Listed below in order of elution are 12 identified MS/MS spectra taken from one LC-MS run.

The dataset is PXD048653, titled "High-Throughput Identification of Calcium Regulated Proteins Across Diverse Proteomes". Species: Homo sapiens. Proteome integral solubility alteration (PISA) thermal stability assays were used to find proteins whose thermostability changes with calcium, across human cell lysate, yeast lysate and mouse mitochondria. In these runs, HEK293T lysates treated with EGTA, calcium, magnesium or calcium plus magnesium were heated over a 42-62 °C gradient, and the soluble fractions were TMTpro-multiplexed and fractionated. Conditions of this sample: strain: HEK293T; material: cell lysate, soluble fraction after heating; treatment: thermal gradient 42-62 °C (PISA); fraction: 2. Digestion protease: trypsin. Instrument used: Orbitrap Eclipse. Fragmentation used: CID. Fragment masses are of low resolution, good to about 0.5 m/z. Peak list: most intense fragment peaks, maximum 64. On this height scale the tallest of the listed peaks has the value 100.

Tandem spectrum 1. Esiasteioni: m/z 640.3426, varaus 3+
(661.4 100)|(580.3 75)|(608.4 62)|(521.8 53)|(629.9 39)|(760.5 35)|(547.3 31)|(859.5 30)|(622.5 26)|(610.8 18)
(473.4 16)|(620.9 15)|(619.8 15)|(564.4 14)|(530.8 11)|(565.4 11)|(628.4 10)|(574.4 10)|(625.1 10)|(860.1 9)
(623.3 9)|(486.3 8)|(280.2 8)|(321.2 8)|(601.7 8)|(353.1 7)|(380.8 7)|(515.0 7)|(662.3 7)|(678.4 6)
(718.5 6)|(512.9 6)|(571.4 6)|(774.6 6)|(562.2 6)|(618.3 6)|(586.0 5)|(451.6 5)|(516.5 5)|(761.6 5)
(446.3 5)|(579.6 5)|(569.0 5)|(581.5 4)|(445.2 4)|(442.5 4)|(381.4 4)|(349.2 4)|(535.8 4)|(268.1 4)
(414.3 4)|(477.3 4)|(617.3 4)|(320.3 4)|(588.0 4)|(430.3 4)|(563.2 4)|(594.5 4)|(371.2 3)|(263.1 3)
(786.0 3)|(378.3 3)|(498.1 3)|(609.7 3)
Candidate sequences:
* [TMTpro]-PATSGPSSAVVPNTSSR 0.90
Explained peaks:
| m/z | ion |
|---|---|
| 349.2 | y3 |
| 430.3 | y8 2+ |
| 473.4 | b2 |
| 486.3 | b8-H2O 2+ |
| 521.8 | b9-H2O 2+ |
| 530.8 | b9 2+ |
| 547.3 | y5-NH3 |
| 564.4 | y5 |
| 574.4 | b3 |
| 580.3 | b10 2+ |
| 620.9 | b11-H2O 2+ or y13-H2O 2+ |
| 629.9 | y13 2+ or b11 2+ |
| 661.4 | y6 |
| 662.3 | y6 iso1 |
| 718.5 | b5 |
| 760.5 | y7 |
| 761.6 | y7 iso1 |
| 859.5 | y8 |

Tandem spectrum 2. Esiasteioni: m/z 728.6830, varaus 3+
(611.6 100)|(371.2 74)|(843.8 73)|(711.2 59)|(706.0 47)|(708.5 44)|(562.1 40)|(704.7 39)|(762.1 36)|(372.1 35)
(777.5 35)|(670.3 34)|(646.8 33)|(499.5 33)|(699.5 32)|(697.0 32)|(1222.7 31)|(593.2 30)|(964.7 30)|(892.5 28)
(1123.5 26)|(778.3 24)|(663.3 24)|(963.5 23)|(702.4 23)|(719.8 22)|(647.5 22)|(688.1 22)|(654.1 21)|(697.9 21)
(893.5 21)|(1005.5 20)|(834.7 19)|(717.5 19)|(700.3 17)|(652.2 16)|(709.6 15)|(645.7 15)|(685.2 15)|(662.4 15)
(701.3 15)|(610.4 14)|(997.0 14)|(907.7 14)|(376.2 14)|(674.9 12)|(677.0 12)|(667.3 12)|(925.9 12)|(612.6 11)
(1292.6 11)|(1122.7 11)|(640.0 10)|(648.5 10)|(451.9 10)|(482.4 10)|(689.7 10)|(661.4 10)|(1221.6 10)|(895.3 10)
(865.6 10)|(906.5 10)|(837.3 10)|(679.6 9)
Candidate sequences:
* [TMTpro]-ASGQESEEVADDYQPVR 0.99
Explained peaks:
| m/z | ion |
|---|---|
| 371.2 | y3 |
| 376.2 | b1 |
| 482.4 | y8 2+ |
| 499.5 | y4 |
| 562.1 | b8 2+ |
| 611.6 | b9 2+ |
| 646.8 | b10 2+ |
| 662.4 | y5 |
| 704.7 | y12 2+ or b11 2+ |
| 762.1 | b12 2+ |
| 777.5 | y6 or b5 |
| 834.7 | b13-H2O 2+ |
| 843.8 | b13 2+ |
| 892.5 | y7 |
| 907.7 | b14 2+ |
| 963.5 | y8 |
| 1005.5 | b16 2+ |
| 1221.6 | b9 |
| 1292.6 | b10 |

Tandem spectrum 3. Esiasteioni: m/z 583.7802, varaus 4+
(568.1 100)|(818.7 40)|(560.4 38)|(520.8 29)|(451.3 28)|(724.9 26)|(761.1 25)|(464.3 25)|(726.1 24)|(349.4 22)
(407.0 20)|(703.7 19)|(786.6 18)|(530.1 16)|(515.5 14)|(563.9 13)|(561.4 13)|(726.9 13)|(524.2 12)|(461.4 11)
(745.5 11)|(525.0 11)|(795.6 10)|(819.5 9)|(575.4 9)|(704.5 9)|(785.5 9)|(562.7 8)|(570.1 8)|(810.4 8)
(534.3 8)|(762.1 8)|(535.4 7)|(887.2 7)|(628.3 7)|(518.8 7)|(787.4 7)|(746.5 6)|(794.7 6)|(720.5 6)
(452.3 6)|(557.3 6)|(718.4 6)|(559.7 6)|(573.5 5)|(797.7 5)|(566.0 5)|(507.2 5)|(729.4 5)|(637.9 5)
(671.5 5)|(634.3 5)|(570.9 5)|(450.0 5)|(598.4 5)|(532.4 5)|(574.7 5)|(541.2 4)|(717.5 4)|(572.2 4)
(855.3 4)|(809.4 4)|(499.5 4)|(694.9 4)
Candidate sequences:
* [TMTpro]-GVVHDDMEC[Carbamidomethyl]SHYM[Oxidation]K[TMTpro] 0.98
Explained peaks:
| m/z | ion |
|---|---|
| 349.4 | b4 2+ |
| 407.0 | b5 2+ |
| 451.3 | y1 |
| 452.3 | y1 iso1 |
| 461.4 | b2 |
| 464.3 | b6 2+ |
| 520.8 | b7-H2O 2+ |
| 530.1 | b7 2+ |
| 532.4 | a3 |
| 560.4 | b3 |
| 561.4 | b3 iso1 |
| 598.4 | y2 |
| 637.9 | y7 2+ |
| 703.7 | y8 2+ |
| 761.1 | y9 2+ or y3 |
| 786.6 | b11 2+ |
| 818.7 | y10 2+ |

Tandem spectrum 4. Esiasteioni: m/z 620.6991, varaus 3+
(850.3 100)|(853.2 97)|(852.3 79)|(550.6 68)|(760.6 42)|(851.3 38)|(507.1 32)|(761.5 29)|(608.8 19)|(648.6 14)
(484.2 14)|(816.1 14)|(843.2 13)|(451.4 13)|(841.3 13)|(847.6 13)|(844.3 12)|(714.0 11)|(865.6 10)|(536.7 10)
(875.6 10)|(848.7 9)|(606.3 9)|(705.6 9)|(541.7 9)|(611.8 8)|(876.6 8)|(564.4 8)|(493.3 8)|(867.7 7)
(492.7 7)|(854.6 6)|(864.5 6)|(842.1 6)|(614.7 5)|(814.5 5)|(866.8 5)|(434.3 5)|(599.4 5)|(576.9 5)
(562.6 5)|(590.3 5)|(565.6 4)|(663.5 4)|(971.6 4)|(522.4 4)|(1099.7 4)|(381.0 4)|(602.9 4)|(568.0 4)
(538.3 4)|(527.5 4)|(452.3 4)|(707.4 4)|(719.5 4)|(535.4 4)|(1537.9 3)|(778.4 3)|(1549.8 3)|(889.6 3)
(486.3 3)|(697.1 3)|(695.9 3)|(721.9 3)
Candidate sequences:
* [TMTpro]-ETLLQSYNK[TMTpro]R 0.98
Explained peaks:
| m/z | ion |
|---|---|
| 434.3 | b1 |
| 486.3 | y5 2+ |
| 507.1 | a2 |
| 535.4 | b2 |
| 541.7 | y6-H2O 2+ or y6-NH3 2+ |
| 550.6 | y6 2+ |
| 590.3 | y2-NH3 |
| 648.6 | b3 |
| 663.5 | y8 2+ |
| 714.0 | y9 2+ |
| 843.2 | b9 2+ |
| 889.6 | b5 |
| 971.6 | y5 |
| 1099.7 | y6 |

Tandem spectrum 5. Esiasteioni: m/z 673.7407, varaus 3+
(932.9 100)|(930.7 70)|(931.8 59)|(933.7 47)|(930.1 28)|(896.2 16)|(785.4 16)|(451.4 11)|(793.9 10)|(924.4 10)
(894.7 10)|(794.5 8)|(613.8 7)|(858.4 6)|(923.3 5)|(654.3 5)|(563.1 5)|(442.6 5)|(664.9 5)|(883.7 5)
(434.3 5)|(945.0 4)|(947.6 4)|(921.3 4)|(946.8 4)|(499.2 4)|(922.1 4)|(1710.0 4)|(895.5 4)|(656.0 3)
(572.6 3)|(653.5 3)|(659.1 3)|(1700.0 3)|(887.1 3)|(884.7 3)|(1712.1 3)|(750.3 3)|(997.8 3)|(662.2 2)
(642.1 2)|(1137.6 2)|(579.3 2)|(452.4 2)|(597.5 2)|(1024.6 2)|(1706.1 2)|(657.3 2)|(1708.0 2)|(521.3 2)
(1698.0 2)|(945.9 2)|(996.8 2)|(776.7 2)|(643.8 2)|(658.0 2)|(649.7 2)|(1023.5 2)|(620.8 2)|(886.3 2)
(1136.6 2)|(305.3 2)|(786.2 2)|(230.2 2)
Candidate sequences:
* [TMTpro]-ESC[Carbamidomethyl]ITQLK[TMTpro]K[TMTpro] 0.90
Explained peaks:
| m/z | ion |
|---|---|
| 442.6 | y2 2+ |
| 451.4 | y1 |
| 452.4 | y1 iso1 |
| 499.2 | y3 2+ |
| 521.3 | b2 |
| 563.1 | y4 2+ |
| 613.8 | y5 2+ |
| 653.5 | a3 |
| 750.3 | y7 2+ |
| 785.4 | b8 2+ |
| 793.9 | y8 2+ |
| 794.5 | b4 |
| 883.7 | y2 |
| 884.7 | y2 iso1 |
| 996.8 | y3 |
| 1023.5 | b6 |
| 1136.6 | b7 |

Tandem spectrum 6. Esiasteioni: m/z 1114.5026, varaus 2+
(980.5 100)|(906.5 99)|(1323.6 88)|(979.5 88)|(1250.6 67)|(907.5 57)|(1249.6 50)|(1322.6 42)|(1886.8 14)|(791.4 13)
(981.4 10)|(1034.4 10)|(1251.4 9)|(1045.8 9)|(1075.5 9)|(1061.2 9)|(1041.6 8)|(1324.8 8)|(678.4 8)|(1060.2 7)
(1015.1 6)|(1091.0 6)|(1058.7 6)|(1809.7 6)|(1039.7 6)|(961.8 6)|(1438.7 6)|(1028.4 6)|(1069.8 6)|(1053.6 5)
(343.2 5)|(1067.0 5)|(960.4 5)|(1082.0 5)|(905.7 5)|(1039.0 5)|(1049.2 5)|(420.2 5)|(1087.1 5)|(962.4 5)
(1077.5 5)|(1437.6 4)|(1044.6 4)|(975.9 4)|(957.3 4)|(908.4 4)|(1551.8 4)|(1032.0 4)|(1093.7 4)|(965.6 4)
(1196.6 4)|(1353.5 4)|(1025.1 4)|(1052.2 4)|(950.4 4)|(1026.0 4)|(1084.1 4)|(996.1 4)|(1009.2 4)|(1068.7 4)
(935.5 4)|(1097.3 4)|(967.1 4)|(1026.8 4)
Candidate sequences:
* [TMTpro]-DEELDPMDPSSYSDAPR 0.90
Explained peaks:
| m/z | ion |
|---|---|
| 343.2 | y3 |
| 420.2 | b1 |
| 678.4 | b3 |
| 791.4 | b4 |
| 906.5 | b5 |
| 907.5 | b5 iso1 |
| 962.4 | y9-NH3 |
| 979.5 | y9 |
| 1077.5 | y10-NH3 |
| 1249.6 | b8 |
| 1322.6 | y12 |
| 1437.6 | y13 |

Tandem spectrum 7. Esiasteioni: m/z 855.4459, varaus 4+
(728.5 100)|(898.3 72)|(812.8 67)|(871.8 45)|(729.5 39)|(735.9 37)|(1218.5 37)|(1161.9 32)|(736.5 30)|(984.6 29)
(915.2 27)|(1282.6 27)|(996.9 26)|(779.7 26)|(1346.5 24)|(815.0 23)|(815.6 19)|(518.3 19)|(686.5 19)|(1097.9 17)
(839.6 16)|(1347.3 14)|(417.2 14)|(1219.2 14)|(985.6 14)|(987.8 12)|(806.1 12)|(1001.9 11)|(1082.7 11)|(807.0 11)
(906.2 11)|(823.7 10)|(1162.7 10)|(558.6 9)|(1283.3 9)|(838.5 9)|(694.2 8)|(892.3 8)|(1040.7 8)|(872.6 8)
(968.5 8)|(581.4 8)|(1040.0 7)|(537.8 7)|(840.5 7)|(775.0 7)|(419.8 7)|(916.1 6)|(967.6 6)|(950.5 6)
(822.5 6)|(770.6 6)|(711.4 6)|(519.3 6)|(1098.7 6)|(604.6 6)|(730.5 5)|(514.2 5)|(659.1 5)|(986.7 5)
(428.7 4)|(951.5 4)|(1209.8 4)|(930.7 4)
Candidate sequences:
* [TMTpro]-RQPNISDQQVSALSYSDQIQQPLTNQR 0.99
Explained peaks:
| m/z | ion |
|---|---|
| 417.2 | y3 |
| 428.7 | y7 2+ |
| 518.3 | y4 |
| 519.3 | y4 iso1 |
| 558.6 | b7 2+ |
| 686.5 | b3 |
| 711.4 | y6-NH3 |
| 728.5 | y6 |
| 729.5 | y6 iso1 |
| 735.9 | b10 2+ |
| 779.7 | b11 2+ |
| 815.0 | b12 2+ |
| 838.5 | y7-H2O |
| 839.6 | y14 2+ or y7-NH3 |
| 871.8 | b13 2+ |
| 906.2 | b14-H2O 2+ |
| 915.2 | b14 2+ |
| 967.6 | y8-NH3 |
| 984.6 | y8 |
| 985.6 | y8 iso1 |
| 987.8 | b15-H2O 2+ |
| 996.9 | b15 2+ |
| 1040.0 | b16 2+ |
| 1097.9 | b17 2+ |
| 1098.7 | b7-NH3 |
| 1161.9 | b18 2+ |
| 1218.5 | b19 2+ |
| 1282.6 | b20 2+ |
| 1346.5 | b21 2+ |

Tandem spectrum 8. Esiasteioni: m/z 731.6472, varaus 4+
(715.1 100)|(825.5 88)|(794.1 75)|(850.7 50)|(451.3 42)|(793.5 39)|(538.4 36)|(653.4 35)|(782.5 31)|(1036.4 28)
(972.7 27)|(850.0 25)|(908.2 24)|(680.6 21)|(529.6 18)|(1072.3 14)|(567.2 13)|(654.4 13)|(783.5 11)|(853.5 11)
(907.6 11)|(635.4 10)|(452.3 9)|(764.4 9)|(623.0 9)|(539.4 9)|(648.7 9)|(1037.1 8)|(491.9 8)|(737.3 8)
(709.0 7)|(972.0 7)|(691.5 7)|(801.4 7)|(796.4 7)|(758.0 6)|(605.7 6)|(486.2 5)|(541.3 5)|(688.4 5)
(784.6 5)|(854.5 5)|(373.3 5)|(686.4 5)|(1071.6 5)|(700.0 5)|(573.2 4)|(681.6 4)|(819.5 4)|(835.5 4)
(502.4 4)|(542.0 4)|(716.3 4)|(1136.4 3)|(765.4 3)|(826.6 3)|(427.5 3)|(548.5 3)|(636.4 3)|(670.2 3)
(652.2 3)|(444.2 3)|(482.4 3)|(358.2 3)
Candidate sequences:
* [TMTpro]-QDTK[TMTpro]YDLILDEQAEDSK[TMTpro] 0.99
Explained peaks:
| m/z | ion |
|---|---|
| 451.3 | y1 |
| 452.3 | y1 iso1 |
| 538.4 | y2 |
| 539.4 | y2 iso1 |
| 548.5 | b2 |
| 623.0 | b5 2+ |
| 635.4 | y3-H2O |
| 653.4 | y3 |
| 654.4 | y3 iso1 |
| 680.6 | b6 2+ |
| 764.4 | y4-H2O |
| 782.5 | y4 |
| 783.5 | y4 iso1 |
| 793.5 | b8 2+ |
| 835.5 | y5-H2O |
| 850.0 | b9 2+ |
| 853.5 | y5 |
| 854.5 | y5 iso1 |
| 907.6 | b10 2+ |
| 972.0 | b11 2+ |
| 1036.4 | b12 2+ |
| 1071.6 | b13 2+ |

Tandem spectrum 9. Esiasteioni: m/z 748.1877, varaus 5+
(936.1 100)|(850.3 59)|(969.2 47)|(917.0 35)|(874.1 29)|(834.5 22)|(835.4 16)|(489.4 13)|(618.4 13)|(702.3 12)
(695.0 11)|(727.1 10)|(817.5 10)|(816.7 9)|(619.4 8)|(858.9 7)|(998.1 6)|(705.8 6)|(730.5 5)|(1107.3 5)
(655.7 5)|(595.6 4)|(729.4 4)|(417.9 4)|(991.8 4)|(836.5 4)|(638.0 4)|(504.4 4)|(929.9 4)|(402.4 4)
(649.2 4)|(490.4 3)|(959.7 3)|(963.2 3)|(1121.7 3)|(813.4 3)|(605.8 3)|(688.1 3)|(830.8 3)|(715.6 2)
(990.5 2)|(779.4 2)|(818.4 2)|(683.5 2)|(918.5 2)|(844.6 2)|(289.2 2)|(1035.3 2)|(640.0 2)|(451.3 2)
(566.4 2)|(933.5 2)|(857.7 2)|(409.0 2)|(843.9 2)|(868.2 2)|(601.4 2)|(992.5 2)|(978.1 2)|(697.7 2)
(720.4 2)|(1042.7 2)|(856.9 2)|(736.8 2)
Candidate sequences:
* [TMTpro]-K[TMTpro]LTEESLTSDAANDNHIVAEGVSEESLNR 0.99
Explained peaks:
| m/z | ion |
|---|---|
| 289.2 | y2 |
| 402.4 | y3 |
| 489.4 | y4 |
| 490.4 | y4 iso1 |
| 618.4 | y5 |
| 702.3 | y13 2+ |
| 729.4 | y6-H2O |
| 817.5 | y7-NH3 |
| 818.4 | y7-NH3 iso1 |
| 834.5 | y7 |
| 933.5 | y8 |
| 990.5 | y9 |

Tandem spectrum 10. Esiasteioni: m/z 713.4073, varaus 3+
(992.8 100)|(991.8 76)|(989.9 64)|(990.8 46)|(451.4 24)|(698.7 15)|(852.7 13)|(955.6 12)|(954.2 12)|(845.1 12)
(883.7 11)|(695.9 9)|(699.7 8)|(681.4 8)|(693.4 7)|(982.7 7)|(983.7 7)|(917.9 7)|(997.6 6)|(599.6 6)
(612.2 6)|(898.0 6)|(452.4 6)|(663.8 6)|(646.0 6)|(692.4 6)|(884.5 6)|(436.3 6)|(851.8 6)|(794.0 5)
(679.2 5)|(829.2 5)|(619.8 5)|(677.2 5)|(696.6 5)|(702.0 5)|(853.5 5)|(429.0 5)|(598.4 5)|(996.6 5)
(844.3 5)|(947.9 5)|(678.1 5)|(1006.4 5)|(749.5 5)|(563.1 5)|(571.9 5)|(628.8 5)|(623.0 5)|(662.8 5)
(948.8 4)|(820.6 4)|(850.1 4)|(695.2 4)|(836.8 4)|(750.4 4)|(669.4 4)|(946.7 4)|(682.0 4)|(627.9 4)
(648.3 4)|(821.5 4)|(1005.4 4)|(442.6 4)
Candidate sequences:
* [TMTpro]-MC[Carbamidomethyl]WTLC[Carbamidomethyl]VK[TMTpro]K[TMTpro] 0.90
Explained peaks:
| m/z | ion |
|---|---|
| 436.3 | b1 |
| 451.4 | y1 |
| 452.4 | y1 iso1 |
| 883.7 | y2 |
| 884.5 | y2 iso1 |
| 982.7 | y3 |
| 996.6 | b5 |

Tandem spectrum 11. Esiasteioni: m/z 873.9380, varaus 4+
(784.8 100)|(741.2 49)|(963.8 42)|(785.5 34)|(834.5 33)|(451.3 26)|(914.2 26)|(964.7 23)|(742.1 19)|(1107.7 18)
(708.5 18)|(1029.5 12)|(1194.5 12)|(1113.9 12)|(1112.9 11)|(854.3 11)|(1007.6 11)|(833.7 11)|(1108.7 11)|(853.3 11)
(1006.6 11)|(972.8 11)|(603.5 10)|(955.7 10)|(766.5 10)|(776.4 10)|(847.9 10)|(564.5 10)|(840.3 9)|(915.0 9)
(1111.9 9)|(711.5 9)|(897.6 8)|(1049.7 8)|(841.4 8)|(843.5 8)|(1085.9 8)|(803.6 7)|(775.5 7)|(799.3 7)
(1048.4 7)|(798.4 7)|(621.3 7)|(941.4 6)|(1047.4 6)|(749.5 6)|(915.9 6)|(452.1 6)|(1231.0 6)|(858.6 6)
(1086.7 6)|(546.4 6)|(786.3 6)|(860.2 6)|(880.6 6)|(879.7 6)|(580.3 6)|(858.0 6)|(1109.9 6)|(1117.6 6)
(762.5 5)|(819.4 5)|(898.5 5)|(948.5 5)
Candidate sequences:
* [TMTpro]-GIQYIDLSSDSEDVVSPNC[Carbamidomethyl]SNTVQEK[TMTpro] 0.99
Explained peaks:
| m/z | ion |
|---|---|
| 451.3 | y1 |
| 580.3 | y2 |
| 603.5 | b3 |
| 708.5 | y3 |
| 741.2 | y10 2+ |
| 749.5 | b4-NH3 |
| 766.5 | b4 |
| 784.8 | y11 2+ |
| 879.7 | b5 |
| 914.2 | b14 2+ |
| 963.8 | b15 2+ |
| 1107.7 | b7 |
| 1108.7 | b7 iso1 |
| 1112.9 | b18 2+ |

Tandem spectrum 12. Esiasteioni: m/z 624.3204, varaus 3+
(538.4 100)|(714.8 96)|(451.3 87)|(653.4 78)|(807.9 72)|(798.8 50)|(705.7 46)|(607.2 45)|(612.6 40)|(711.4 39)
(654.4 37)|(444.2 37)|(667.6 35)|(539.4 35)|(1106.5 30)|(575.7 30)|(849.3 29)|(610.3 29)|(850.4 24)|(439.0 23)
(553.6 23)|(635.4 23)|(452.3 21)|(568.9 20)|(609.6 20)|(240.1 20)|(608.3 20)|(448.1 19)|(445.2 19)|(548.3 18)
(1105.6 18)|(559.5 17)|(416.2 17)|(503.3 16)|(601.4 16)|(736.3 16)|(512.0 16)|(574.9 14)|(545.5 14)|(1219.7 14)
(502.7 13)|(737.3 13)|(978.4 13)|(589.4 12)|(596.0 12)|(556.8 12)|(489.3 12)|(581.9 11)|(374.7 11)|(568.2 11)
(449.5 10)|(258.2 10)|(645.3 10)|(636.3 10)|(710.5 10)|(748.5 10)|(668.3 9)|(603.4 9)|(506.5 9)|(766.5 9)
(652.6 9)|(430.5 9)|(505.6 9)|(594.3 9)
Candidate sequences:
* [Acetyl]-SQWYELQQLDSK[TMTpro] 0.99
Explained peaks:
| m/z | ion |
|---|---|
| 240.1 | b2-H2O |
| 258.2 | b2 |
| 416.2 | a3 or b6-H2O 2+ |
| 444.2 | b3 |
| 451.3 | y1 |
| 452.3 | y1 iso1 |
| 489.3 | b7 2+ |
| 512.0 | y6 2+ |
| 538.4 | y2 |
| 539.4 | y2 iso1 |
| 553.6 | b8 2+ |
| 559.5 | y7-H2O 2+ |
| 607.2 | b4 |
| 608.3 | b4 iso1 |
| 653.4 | y3 |
| 654.4 | y3 iso1 |
| 667.6 | b10 2+ |
| 714.8 | y9 2+ |
| 736.3 | b5 |
| 766.5 | y4 |
| 807.9 | y10 2+ |
| 849.3 | b6 |
| 1105.6 | b8 |